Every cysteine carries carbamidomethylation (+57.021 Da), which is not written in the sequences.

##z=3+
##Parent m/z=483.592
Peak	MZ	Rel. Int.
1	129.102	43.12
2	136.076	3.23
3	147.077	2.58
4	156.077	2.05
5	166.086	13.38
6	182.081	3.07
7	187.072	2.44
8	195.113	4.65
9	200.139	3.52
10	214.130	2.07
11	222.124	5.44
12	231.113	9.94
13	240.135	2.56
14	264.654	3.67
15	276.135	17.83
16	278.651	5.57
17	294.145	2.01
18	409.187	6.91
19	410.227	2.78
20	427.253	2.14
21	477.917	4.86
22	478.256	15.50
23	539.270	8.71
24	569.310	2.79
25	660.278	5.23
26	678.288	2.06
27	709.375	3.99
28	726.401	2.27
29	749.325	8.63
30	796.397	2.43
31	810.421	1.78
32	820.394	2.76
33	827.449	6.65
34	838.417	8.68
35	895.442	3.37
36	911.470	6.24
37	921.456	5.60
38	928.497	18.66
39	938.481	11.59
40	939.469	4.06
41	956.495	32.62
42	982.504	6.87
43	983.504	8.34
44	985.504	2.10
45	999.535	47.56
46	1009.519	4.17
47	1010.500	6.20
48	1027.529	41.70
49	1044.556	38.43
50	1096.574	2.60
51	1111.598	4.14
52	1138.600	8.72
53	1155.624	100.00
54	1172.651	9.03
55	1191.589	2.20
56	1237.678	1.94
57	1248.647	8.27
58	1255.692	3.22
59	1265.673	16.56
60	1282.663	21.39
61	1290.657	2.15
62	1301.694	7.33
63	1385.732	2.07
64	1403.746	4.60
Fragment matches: 166.09 is y1+, 294.15 is y2+, 427.25 is b3+, 214.13 is b3++, 278.65 is b4++, 726.40 is b6+, 956.50 is b8+, 1027.53 is b9+, 1155.62 is b10+, 276.14 is y2-H2O+, 410.23 is b3-NH3+, 539.27 is b4-NH3+, 709.38 is b6-NH3+, 838.42 is b7-NH3+, 938.48 is b8-H2O+, 939.47 is b8-NH3+, 1009.52 is b9-H2O+, 1010.50 is b9-NH3+, 1138.60 is b10-NH3+, 569.31 is b10-H2O++, 1265.67 is b11-H2O+, 928.50 is a8+, 999.54 is a9+, 477.92 is parent-NH3+++, 187.07 is internal-GE, 200.14 is internal-AK
Suggested sequence: RNRELGETAKQF (prob. 99%)
PTMs: none
Calculated mass: 1447.7532 Da
Bond coverage: 7 of 11
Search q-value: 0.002
Order taken from the database: R1-R3, L5-G6, E7-T8

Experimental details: Source species: Caenorhabditis elegans. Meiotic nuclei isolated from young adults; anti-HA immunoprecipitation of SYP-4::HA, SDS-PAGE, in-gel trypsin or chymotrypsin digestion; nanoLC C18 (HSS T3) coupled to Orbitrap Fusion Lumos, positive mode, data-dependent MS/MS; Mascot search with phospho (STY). Sample details: strain: syp-4::ha(ie29); gfp::cosa-1(meIs8); genotype: HA-tagged SYP-4, GFP-tagged COSA-1; material: meiotic nuclei from germline; time: young adult (48 hours after L1); medium: peptone-enriched nematode growth medium with E. coli OP50; treatment: bait: anti-HA antibody (SYP-4::HA); extract: anti-HA immunoprecipitation, in-gel digestion. Peptides were produced with chymotrypsin as the protease.